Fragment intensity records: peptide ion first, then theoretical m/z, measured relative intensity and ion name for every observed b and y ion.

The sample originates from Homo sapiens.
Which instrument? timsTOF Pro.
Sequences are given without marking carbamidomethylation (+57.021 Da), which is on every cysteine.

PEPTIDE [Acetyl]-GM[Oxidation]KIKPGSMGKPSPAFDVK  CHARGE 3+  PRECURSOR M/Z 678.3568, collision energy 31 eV
632.324=50 = y12++
679.352=100 = b13++
763.397=37 = b15++
763.398=56 = y7
773.408=67 = y15++
857.455=65 = b8
894.445=59 = b17++

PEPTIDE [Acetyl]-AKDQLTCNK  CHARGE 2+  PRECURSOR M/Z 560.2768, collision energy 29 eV
242.150=75 = b2
357.177=99 = b3
485.235=100 = b4
522.234=62 = y4
763.377=73 = y6
859.398=77 = b7
878.404=53 = y7

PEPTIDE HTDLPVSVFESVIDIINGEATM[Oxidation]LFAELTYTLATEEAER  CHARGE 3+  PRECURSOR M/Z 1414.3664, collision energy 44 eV
467.225=59 = b4
504.241=36 = y4
564.278=51 = b5
633.284=56 = y5
663.346=100 = b6
712.875=88 = b13++
734.332=76 = y6
805.369=85 = y7
849.446=38 = b8
883.472=66 = b16++
918.453=83 = y8
1019.500=58 = y9
1182.564=38 = y10
1283.611=59 = y11
1479.744=60 = b27++

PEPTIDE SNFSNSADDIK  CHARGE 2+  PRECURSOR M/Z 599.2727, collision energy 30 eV
202.082=28 = b2
260.197=20 = y2
349.151=31 = b3
375.224=21 = y3
436.183=15 = b4
490.251=11 = y4
550.226=17 = b5
561.288=28 = y5
637.258=7 = b6
648.320=100 = y6
708.295=16 = b7
762.363=60 = y7
823.322=24 = b8
849.395=74 = y8
938.349=17 = b9
996.463=45 = y9
1110.506=7 = y10

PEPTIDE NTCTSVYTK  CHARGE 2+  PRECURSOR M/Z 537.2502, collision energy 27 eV
248.160=98 = y2
411.224=91 = y3
597.324=100 = y5
663.277=89 = b6
698.372=96 = y6
858.403=59 = y7